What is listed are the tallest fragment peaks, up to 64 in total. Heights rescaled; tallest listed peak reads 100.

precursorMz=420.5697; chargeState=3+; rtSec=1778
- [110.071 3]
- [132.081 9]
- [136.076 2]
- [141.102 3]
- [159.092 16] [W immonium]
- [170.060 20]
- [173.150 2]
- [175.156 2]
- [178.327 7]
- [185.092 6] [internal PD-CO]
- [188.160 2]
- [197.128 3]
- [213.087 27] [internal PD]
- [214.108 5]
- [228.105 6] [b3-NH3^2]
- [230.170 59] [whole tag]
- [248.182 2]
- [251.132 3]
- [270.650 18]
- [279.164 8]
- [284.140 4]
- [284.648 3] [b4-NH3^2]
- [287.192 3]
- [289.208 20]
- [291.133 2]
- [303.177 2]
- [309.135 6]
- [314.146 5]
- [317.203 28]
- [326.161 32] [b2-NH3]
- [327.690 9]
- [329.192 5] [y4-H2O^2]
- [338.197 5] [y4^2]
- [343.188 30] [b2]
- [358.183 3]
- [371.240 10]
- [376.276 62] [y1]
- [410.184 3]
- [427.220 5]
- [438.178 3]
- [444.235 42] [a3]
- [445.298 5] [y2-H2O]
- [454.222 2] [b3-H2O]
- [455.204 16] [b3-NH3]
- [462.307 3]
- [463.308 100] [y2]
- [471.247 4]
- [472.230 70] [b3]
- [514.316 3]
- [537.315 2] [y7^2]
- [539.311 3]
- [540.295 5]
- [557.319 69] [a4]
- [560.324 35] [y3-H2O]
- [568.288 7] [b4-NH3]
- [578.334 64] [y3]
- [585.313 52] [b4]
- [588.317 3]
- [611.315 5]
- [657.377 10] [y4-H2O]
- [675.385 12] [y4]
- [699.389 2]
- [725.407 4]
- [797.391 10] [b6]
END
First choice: WRELPDSK(tmt) - near certain, 99%
Molecular formula: C54[13C]4H91N14[15N]O16
Calculated mass: 1258.6873 Da
Intensity explained: 77%
Taxon: Homo sapiens
Precursor neutral mass: 1258.687 Da
Residues the ladder does not order: none

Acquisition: The sample was prepared from Homo sapiens. Recorded for this sample: material: cultured cells. The protease used was trypsin. MS/MS on Orbitrap Fusion Lumos, fragmentation by HCD.